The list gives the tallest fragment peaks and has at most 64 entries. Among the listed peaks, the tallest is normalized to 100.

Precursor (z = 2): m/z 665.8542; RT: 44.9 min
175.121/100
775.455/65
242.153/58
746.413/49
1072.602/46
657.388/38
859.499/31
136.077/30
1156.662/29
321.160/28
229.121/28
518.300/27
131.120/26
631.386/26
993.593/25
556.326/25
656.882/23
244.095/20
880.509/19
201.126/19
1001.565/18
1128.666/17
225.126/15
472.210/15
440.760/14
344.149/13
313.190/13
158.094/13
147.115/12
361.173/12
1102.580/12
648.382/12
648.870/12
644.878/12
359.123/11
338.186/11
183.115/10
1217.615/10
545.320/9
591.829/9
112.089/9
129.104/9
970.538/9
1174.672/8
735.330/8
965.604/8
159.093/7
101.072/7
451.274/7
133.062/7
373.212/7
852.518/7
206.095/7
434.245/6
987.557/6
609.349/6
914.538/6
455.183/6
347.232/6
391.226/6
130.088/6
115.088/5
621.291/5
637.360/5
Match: LDDQLDLGNTVK
Chance of being right: 99%
Modified residues: none; Cleavages seen: 9 of 11; Residues whose order the peaks leave open: G8-N9, T10-V11
Peak identities: 147.115 y1 +K; 347.232 y3 +TV; 518.300 y5 +GN; 631.386 y6 +L; 746.413 y7 +D; 859.499 y8 +L; 987.557 y9 +Q; 1102.580 y10 +D; 1217.615 y11 +D; 229.121 b2 +LD; 344.149 b3 +D; 472.210 b4 +Q; 129.104 y1-H2O; 130.088 y1-NH3; 970.538 y9-NH3; 455.183 b4-NH3; 201.126 a2; 359.123 internal DDQ; 101.072 imm Q

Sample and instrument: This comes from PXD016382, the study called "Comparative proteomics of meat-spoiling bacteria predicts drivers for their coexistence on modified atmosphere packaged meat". Sample details: material: bacterial cells; medium: meat simulation medium; time: exponential growth phase. Digest: trypsin. MS instrument: Q Exactive HF-X | fragmentation: HCD.